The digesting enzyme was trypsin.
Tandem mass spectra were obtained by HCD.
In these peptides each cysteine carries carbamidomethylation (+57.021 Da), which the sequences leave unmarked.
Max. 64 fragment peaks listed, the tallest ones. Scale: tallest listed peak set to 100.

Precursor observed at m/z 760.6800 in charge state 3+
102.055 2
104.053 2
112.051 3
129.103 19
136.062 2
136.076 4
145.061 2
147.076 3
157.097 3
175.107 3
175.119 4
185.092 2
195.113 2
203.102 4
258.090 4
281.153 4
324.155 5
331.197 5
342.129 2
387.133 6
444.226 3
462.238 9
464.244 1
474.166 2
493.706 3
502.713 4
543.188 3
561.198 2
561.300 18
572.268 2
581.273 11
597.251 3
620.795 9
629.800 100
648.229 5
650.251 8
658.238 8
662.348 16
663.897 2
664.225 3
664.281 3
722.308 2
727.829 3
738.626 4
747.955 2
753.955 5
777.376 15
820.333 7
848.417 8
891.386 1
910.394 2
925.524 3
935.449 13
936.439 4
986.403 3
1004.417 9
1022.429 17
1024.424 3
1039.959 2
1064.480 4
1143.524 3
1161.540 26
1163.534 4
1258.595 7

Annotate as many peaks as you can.
175.119: y1 +R
464.244: y4 +TST
561.300: y5 +P
281.153: y5++
662.348: y6 +T
777.376: y7 +D
848.417: y8 +A
935.449: y9 +S
1064.480: y10 +E
1161.540: y11 +P
581.273: y11++
1258.595: y12 +P
629.800: y12++
203.102: b2 +TT
331.197: b3 +K
462.238: b4 +M
1022.429: b9
1143.524: y11-H2O
572.268: y11-H2O++
620.795: y12-H2O++
185.092: b2-H2O
157.097: b3-H2O++
444.226: b4-H2O
1004.417: b9-H2O
502.713: b9-H2O++
664.281: b12-H2O++
175.107: a2
195.113: int PP
258.090: int PC
324.155: int PPE
387.133: int PCE
474.166: int PCES
561.198: int PCESS
597.251: int PPESAD
102.055: imm(E)
104.053: imm(M)

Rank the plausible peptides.
TTKMPCESSPPESADTPTSTR (confident, 99%)